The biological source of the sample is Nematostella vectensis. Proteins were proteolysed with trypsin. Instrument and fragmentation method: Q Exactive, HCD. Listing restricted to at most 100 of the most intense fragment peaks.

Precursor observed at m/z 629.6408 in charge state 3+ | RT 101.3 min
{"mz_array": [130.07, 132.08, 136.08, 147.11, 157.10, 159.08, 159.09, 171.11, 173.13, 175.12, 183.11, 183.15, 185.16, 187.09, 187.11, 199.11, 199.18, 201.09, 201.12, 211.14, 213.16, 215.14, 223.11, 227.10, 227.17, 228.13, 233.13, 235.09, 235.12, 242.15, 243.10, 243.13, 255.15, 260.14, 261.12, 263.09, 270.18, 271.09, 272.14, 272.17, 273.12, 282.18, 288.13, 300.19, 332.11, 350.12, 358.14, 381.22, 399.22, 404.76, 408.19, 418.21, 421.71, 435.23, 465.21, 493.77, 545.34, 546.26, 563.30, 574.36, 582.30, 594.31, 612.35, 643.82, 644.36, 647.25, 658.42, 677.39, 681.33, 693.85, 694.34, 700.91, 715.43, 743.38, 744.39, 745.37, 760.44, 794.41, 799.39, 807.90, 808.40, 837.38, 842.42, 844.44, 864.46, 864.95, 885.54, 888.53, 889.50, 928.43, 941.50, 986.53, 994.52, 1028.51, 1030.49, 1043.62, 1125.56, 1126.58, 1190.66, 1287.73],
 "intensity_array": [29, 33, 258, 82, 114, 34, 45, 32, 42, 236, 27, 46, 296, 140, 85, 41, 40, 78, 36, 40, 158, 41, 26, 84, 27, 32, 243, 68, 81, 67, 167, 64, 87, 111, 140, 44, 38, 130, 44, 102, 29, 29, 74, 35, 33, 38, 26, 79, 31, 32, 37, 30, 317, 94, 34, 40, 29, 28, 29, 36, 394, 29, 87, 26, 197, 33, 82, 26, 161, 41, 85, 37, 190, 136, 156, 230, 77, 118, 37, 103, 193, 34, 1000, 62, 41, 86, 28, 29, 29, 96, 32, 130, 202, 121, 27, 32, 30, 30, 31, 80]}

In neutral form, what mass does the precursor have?
Result 1885.901 Da; calc: (m/z − 1.00728) × 3.

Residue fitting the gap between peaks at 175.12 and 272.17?
A gap of 97.05 fits proline (P), residue mass 97.05.

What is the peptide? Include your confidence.
VISMDQNASVPYFYPR
Estimated probability: 99%

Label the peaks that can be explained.
  842.42 y6+
  582.30 y4+
  421.71 y6++
  185.16 a2+
  136.08 imm Y
  175.12 y1+
  745.37 y5+
  213.16 b2+
  1028.51 y8+
  272.17 y2+
  928.43 b9-H2O+
  435.23 y3+
  255.15 y2-NH3+
  408.19 int(PYF)
  300.19 b3+
  941.50 y7+
  418.21 y3-NH3+
  282.18 b3-H2O+
  273.12 int(NAS)
  546.26 b5+
  358.14 int(DQN)

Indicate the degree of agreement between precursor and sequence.
The calculated m/z is 629.6417, so the error is -1.4 ppm.

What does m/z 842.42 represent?
The m/z 842.42 peak is y6+, meaning the last 6 residues (PYFYPR), charge 1+.

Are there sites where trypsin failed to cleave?
No missed cleavages.